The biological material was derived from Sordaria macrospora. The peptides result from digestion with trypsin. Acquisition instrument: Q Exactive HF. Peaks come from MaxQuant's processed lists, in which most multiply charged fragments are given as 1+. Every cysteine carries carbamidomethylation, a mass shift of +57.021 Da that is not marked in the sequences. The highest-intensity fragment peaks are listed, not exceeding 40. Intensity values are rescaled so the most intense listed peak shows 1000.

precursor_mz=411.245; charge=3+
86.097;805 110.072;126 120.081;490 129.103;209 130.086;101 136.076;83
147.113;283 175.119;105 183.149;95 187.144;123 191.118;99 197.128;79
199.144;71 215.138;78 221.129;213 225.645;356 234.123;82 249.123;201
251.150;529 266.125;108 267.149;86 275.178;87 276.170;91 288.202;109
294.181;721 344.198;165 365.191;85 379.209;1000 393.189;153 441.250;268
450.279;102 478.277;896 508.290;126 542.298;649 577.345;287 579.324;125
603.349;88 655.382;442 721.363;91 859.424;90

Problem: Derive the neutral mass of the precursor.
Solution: 1230.713 Da, found by subtracting 1.00728 from the m/z and multiplying the difference by 3.

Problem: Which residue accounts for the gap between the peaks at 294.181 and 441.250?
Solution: The distance between the peaks is 147.069, which fits the residue mass of phenylalanine (F), 147.068.

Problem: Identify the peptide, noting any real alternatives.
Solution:
  IHQVVITFFK | firm

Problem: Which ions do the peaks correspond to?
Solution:
| m/z | ion |
|---|---|
| 86.10 | L/I immonium |
| 110.07 | H immonium |
| 120.08 | F immonium |
| 129.10 | y1-H2O |
| 130.09 | y1-NH3 |
| 147.11 | y1 |
| 187.14 | internal IT-CO |
| 197.13 | internal IT-H2O |
| 199.14 | internal VV |
| 215.14 | internal IT |
| 221.13 | y3^2 |
| 249.12 | internal TF |
| 251.15 | b2 |
| 266.13 | internal HQ |
| 276.17 | y2-H2O |
| 294.18 | y2 |
| 365.19 | internal HQV |
| 379.21 | b3 |
| 441.25 | y3 |
| 450.28 | a4 |
| 478.28 | b4 |
| 542.30 | y4 |
| 577.35 | b5 |
| 655.38 | y5 |